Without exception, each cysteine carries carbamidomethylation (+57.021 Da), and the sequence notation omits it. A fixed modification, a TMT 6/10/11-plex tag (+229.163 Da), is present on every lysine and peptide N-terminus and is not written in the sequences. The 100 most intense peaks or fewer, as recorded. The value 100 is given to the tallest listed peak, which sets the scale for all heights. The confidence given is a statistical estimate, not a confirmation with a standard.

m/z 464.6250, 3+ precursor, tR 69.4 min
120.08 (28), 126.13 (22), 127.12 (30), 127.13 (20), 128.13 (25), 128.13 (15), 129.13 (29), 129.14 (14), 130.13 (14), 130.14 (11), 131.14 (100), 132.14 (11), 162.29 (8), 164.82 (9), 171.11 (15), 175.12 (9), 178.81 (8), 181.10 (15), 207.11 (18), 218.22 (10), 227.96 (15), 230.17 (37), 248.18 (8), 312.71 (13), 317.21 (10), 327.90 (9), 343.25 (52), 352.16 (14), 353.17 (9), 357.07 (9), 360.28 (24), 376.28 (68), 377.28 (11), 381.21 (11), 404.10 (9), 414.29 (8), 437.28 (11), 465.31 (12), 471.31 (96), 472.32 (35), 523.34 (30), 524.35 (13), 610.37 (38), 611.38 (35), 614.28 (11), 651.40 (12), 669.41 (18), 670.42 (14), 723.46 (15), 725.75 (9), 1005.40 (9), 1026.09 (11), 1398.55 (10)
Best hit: LQPTLSFK
Posterior probability: 99%
Chemical formula: C60[13C]8H112N12[15N]2O16 | Theoretical neutral mass: 1390.8590 Da | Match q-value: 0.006 | Neutral mass: 1390.853 Da
Fragment ions:
120.08,imm F
126.13,reporter
127.12,reporter
127.13,reporter
128.13,reporter
128.13,reporter
129.13,reporter
129.14,reporter
130.13,reporter
130.14,reporter
131.14,reporter
132.14,reporter 13C
230.17,intact tag
343.25,b1
376.28,y1
377.28,y1 13C
471.31,b2
472.32,b2 13C
523.34,y2
524.35,y2 13C
610.37,y3
651.40,b4-H2O
669.41,b4
670.42,b4 13C
723.46,y4

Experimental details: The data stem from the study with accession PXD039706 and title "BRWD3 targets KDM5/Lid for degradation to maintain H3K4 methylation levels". The sample under study is from Drosophila melanogaster. Recorded for this sample: material: embryos; time: 18-24 h after egg laying; extract: anti-HA immunoprecipitation; mixed conditions: BRWD3-HA IP and Oregon-R control IP, 3 replicates each. Digestion was done with trypsin. The measurements used Orbitrap Fusion as the mass spectrometer and HCD for fragmentation.